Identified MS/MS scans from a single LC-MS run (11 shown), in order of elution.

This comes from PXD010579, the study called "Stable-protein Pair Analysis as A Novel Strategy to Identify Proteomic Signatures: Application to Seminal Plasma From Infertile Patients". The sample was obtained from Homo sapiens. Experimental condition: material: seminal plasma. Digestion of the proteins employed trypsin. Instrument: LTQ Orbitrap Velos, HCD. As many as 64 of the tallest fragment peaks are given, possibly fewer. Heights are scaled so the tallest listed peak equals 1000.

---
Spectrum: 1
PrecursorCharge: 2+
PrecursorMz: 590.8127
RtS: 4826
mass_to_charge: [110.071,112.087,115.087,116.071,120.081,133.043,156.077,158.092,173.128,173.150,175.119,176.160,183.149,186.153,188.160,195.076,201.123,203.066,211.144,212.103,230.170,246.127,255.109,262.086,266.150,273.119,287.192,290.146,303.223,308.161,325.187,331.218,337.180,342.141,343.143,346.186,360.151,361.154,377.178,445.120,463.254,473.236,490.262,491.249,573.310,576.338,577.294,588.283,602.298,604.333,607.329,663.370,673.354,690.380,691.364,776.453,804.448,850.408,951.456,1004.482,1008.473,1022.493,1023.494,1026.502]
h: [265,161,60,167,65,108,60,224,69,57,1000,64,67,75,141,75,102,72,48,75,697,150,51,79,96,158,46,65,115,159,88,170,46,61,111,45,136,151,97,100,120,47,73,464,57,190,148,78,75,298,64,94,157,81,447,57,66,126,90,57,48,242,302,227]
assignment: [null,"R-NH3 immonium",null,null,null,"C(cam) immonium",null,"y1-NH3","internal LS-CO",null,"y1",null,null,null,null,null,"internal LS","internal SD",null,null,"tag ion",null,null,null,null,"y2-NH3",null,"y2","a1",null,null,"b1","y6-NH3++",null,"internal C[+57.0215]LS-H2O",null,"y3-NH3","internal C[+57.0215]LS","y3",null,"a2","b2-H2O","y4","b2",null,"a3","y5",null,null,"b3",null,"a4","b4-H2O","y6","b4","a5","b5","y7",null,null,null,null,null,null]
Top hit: [+229.1629]-TC[+57.0215]LSLSDR, secure
Mods: a TMT 6/10/11-plex tag on the N-terminus and carbamidomethylation on C2; Molecular formula: C45[13C]4H86N13[15N]O17S; Monoisotopic mass: 1179.6121 Da; From protein: Mucin-6 (MUC6, Q6W4X9)

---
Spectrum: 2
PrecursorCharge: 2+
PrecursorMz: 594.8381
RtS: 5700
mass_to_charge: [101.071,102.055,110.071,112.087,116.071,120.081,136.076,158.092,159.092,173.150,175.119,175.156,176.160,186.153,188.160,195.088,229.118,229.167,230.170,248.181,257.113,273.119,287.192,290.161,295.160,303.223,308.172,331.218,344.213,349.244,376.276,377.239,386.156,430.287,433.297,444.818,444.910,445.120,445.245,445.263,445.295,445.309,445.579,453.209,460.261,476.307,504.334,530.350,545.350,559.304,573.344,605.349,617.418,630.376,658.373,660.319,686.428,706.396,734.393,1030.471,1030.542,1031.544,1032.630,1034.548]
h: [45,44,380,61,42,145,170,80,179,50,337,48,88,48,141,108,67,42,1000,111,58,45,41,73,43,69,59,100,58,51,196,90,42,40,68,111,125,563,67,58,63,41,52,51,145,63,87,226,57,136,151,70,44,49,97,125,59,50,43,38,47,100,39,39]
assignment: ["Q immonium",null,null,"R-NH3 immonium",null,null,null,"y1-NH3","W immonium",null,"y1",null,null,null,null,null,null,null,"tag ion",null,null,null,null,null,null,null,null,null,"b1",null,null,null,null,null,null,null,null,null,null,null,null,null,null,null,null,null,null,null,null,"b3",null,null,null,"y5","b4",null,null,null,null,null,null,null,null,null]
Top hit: [+229.1629]-NSQVWLGR, probable
Mods: a TMT 6/10/11-plex tag on the N-terminus; Molecular formula: C50[13C]4H86N15[15N]O14; Monoisotopic mass: 1187.6614 Da; From protein: Kallikrein-2 (KLK2, P20151)

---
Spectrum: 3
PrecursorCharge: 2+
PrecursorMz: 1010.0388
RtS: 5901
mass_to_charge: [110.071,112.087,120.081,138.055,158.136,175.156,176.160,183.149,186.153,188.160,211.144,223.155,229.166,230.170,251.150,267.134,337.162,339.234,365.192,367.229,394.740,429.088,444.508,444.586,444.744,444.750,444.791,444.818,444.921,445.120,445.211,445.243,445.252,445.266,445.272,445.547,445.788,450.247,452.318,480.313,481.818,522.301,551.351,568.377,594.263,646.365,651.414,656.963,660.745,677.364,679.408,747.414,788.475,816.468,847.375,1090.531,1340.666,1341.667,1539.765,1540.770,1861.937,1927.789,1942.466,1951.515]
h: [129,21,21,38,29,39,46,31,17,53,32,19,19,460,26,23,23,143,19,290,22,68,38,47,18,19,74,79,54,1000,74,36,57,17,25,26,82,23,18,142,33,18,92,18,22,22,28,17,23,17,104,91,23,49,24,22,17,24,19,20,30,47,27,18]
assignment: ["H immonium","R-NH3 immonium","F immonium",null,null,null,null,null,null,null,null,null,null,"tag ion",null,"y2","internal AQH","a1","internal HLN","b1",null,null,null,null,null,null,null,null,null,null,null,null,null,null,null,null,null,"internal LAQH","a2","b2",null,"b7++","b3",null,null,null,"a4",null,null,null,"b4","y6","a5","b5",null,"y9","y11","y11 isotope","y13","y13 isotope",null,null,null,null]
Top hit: [+229.1629]-HLAQHLNNDRNPLFT, secure
Mods: a TMT 6/10/11-plex tag on the N-terminus; Molecular formula: C86[13C]4H140N27[15N]O25; Monoisotopic mass: 2018.0649 Da; From protein: Semenogelin-1 (SEMG1, P04279)

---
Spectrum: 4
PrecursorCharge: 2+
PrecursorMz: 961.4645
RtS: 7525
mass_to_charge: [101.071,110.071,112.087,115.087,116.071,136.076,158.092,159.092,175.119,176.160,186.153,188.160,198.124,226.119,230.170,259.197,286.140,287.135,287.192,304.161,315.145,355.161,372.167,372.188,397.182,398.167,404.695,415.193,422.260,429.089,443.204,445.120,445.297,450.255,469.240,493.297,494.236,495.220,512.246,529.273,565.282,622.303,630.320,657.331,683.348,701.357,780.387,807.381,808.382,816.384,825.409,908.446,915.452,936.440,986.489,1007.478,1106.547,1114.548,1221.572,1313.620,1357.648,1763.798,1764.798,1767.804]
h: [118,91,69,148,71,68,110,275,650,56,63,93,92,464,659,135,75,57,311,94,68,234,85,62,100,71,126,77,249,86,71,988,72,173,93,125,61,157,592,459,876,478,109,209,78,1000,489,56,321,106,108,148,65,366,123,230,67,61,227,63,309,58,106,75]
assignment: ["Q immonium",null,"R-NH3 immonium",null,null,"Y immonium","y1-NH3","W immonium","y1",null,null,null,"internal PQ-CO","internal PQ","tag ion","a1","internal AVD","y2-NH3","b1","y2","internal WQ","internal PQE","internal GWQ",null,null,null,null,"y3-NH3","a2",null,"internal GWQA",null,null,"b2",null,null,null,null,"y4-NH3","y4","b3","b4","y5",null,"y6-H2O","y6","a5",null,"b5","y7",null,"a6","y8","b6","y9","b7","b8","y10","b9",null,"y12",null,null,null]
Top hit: [+229.1629]-GYDGWQAVDATPQER, secure
Mods: a TMT 6/10/11-plex tag on the N-terminus; Molecular formula: C81[13C]4H125N22[15N]O28; Monoisotopic mass: 1920.9169 Da; From protein: Protein-glutamine gamma-glutamyltransferase 4 (TGM4, P49221)

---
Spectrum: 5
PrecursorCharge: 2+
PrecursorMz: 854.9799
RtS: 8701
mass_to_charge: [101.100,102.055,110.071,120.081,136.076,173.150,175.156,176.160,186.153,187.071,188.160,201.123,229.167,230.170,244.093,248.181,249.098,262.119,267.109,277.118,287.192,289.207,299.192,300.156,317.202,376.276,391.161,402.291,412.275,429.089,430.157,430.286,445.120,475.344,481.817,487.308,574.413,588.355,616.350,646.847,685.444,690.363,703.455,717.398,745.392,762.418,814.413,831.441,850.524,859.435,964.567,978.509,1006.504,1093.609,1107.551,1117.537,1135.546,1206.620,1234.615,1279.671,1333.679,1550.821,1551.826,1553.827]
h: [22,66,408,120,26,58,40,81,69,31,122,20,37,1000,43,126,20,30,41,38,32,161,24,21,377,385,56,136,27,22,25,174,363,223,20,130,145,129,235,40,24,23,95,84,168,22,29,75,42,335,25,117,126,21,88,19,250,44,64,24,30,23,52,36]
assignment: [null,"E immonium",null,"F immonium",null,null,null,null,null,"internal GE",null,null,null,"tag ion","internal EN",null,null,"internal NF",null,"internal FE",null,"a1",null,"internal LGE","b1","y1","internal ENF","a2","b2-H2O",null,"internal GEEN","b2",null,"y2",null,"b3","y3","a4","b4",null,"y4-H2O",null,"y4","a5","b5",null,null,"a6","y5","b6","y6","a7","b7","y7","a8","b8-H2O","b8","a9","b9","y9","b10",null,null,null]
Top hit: [+229.1629]-SLGEENFEVVK[+229.1629], secure
Mods: a TMT 6/10/11-plex tag on the N-terminus and a TMT 6/10/11-plex tag on K11; Molecular formula: C71[13C]8H127N15[15N]2O24; Monoisotopic mass: 1707.9449 Da; From protein: Matrilin-2 (MATN2, O00339)

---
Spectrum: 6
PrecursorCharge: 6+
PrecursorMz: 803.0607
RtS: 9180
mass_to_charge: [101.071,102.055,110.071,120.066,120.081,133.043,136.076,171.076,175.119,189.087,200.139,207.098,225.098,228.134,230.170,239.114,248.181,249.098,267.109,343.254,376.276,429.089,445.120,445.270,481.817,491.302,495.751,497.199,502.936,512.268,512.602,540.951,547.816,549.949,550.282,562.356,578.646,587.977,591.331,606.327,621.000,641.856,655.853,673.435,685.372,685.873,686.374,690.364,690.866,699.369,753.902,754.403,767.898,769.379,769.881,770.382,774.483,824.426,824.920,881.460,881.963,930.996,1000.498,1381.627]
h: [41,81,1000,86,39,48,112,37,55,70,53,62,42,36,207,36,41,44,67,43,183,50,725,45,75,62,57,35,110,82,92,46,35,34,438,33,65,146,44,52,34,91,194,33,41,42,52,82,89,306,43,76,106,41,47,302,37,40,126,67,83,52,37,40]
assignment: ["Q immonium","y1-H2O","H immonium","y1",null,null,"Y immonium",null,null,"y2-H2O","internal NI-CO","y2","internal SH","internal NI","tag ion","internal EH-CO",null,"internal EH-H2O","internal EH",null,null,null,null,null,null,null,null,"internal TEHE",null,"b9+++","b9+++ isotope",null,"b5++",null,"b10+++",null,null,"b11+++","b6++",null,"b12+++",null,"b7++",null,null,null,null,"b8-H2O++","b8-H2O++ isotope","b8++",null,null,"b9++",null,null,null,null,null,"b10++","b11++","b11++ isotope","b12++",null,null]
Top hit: [+229.1629]-YK[+229.1629]QESSESHNIVITEHEVAQDDHLTQQYNEDRNPIST, probable
Mods: a TMT 6/10/11-plex tag on the N-terminus and a TMT 6/10/11-plex tag on K2; Molecular formula: C199[13C]8H320N56[15N]2O74; Monoisotopic mass: 4812.3269 Da; From protein: Semenogelin-2 (SEMG2, Q02383)

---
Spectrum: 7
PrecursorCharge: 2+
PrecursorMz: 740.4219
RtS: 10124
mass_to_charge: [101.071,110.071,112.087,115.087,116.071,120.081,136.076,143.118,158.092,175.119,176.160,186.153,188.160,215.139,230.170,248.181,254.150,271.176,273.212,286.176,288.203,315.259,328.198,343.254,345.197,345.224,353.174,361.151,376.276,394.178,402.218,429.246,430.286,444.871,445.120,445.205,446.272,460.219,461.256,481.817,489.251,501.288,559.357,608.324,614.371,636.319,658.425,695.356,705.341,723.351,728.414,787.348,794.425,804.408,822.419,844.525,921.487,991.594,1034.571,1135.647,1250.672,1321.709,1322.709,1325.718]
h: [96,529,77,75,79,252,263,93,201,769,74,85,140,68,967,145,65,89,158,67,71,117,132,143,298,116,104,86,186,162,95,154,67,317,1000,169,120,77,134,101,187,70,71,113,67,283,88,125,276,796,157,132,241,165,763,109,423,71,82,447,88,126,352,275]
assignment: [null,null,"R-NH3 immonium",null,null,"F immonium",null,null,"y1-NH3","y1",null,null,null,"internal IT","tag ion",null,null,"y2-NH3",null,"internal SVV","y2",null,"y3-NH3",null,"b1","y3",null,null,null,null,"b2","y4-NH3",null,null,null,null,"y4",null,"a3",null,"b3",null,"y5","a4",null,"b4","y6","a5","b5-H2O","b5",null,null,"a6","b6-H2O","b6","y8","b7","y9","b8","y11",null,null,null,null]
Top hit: [+229.1629]-DGSFSVVITGLR, secure
Mods: a TMT 6/10/11-plex tag on the N-terminus; Molecular formula: C63[13C]4H111N16[15N]O20; Monoisotopic mass: 1478.8296 Da; From protein: Polymeric immunoglobulin receptor (PIGR, P01833)

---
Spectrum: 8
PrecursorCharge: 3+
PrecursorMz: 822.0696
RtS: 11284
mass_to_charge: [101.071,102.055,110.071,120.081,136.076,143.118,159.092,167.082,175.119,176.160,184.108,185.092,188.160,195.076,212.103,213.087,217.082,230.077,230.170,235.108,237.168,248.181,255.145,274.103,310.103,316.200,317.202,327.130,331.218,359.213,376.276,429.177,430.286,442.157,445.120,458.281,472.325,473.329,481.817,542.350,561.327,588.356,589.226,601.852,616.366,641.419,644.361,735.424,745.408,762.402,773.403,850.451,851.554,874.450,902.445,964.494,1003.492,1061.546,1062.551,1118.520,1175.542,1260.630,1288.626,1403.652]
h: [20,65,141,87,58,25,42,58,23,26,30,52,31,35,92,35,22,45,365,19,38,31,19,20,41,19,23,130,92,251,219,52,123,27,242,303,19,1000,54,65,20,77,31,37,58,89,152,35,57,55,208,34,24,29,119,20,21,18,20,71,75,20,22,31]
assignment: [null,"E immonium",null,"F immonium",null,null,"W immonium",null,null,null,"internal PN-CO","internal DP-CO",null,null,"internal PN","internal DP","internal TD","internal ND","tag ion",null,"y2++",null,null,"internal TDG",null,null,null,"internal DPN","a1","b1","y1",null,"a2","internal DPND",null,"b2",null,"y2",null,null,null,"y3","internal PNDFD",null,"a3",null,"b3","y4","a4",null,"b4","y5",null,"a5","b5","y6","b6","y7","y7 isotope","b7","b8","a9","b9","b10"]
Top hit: [+229.1629]-EVWEETDGLDPNDFDPK[+229.1629], secure
Mods: a TMT 6/10/11-plex tag on the N-terminus and a TMT 6/10/11-plex tag on K17; Molecular formula: C104[13C]8H164N22[15N]2O38; Monoisotopic mass: 2463.1847 Da; From protein: Nucleobindin-2 (NUCB2, P80303)

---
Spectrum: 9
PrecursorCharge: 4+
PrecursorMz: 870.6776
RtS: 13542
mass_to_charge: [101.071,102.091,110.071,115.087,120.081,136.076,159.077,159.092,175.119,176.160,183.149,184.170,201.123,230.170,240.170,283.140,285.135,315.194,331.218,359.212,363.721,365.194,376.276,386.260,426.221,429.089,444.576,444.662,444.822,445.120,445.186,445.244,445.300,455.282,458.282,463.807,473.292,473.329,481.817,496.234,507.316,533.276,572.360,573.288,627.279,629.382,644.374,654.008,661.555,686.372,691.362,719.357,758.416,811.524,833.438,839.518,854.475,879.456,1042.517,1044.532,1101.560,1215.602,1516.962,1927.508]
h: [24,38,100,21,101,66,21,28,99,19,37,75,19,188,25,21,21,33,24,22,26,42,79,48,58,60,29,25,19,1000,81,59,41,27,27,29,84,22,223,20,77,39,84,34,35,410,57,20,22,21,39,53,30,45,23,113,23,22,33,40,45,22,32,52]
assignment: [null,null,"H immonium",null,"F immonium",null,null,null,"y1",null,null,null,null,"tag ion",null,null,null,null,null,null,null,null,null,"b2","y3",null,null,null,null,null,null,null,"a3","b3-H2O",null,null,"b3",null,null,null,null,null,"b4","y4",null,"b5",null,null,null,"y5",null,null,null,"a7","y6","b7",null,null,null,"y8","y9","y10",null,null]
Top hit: [+229.1629]-GVSVGPILSSSASDIFC[+57.0215]DNENGPNFLFHNR, probable
Mods: a TMT 6/10/11-plex tag on the N-terminus and carbamidomethylation on C17; Molecular formula: C149[13C]4H232N41[15N]O49S; Monoisotopic mass: 3478.6779 Da; From protein: Cartilage acidic protein 1 (CRTAC1, Q9NQ79)

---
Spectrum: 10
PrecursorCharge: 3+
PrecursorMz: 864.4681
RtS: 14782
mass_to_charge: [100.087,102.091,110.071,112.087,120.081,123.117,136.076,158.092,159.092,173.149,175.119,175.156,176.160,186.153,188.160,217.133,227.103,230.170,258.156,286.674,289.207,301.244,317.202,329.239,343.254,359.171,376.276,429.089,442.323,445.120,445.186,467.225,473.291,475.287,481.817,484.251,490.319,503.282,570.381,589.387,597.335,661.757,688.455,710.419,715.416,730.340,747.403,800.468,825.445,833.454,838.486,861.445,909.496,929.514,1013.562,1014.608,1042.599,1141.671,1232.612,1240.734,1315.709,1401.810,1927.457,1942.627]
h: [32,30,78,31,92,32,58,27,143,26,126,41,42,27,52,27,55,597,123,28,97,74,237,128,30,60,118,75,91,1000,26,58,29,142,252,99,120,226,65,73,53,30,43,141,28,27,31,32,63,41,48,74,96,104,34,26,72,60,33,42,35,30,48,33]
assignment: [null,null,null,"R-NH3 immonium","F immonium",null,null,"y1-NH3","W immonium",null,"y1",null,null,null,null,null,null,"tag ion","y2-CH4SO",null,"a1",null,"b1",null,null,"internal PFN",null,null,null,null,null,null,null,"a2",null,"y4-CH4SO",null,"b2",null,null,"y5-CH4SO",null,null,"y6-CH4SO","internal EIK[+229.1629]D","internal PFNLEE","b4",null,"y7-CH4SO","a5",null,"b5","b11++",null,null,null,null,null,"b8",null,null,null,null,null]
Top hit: [+229.1629]-SWPFNLEEIK[+229.1629]DLLPEM[+15.9949]R, probable
Mods: a TMT 6/10/11-plex tag on the N-terminus, a TMT 6/10/11-plex tag on K10 and oxidation on M16; Molecular formula: C113[13C]8H189N25[15N]2O33S; Monoisotopic mass: 2590.3871 Da; From protein: Ribonuclease T2 (RNASET2, O00584)

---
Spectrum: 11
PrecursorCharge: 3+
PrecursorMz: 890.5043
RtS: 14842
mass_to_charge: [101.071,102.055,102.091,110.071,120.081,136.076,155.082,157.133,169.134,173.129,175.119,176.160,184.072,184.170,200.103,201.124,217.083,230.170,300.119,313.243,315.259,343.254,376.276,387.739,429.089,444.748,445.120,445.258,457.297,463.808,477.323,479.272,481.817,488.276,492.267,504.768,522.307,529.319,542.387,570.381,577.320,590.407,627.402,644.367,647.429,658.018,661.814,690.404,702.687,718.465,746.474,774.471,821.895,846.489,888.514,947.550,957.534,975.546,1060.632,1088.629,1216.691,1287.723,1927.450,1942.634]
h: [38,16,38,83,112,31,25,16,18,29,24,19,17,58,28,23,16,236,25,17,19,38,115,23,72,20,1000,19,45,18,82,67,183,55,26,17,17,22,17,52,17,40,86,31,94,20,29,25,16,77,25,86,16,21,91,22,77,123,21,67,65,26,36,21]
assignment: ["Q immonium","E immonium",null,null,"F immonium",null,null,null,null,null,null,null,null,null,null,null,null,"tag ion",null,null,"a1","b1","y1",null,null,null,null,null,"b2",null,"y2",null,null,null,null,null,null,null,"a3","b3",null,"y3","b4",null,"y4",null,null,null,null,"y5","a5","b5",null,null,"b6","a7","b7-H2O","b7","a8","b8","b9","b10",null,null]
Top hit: [+229.1629]-INLGFNSIQALSETSFAGLTK[+229.1629], secure
Mods: a TMT 6/10/11-plex tag on the N-terminus and a TMT 6/10/11-plex tag on K21; Molecular formula: C115[13C]8H199N27[15N]2O36; Monoisotopic mass: 2668.4842 Da; From protein: Matrix-remodeling-associated protein 5 (MXRA5, Q9NR99)